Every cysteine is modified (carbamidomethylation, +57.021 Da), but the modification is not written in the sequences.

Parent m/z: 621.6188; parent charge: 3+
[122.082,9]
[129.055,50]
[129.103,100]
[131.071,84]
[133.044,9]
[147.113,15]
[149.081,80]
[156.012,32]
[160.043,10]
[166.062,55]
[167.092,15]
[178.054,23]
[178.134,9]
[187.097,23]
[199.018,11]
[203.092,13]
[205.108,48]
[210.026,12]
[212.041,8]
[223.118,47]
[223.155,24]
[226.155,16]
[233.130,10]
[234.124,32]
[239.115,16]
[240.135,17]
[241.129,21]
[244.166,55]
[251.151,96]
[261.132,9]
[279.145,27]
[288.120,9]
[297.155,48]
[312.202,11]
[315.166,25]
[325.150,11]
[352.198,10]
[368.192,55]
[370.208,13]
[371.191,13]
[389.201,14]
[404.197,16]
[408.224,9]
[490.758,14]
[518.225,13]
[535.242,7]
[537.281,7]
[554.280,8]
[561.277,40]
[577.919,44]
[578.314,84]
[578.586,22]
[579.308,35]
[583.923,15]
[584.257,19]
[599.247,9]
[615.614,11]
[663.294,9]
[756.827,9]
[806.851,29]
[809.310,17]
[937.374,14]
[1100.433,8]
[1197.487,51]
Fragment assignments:
147.113 → y1 +K
244.166 → y2 +P
404.197 → y3 +C
535.242 → y4 +M
809.310 → y6 +CN
937.374 → y7 +Q
1100.433 → y8 +Y
1197.487 → y9 +P
599.247 → y9²⁺
663.294 → y10²⁺ +K
806.851 → y13²⁺ +TGE
583.923 → y14³⁺ +H
251.151 → b2 +IH
352.198 → b3 +T
129.103 → y1-H2O
226.155 → y2-H2O
223.155 → a2
615.614 → parent-H2O³⁺
288.120 → internal TGE
297.155 → internal GEK-H2O
315.166 → internal GEK
133.044 → imm. C(cam)
584.257 → y14³⁺ isotope
Candidate peptides:
- IHTGEKPYQCNMCPK [confident]
PTMs: only the fixed ones
Elemental formula: C78H123N23O24S3
Measured neutral mass: 1861.835 Da

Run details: The material is from Mus musculus. Conditions of this sample: material: testis lysate; treatment: immunoprecipitation with anti-SMG6. The protease used was trypsin. Acquisition: HCD on LTQ Orbitrap Elite.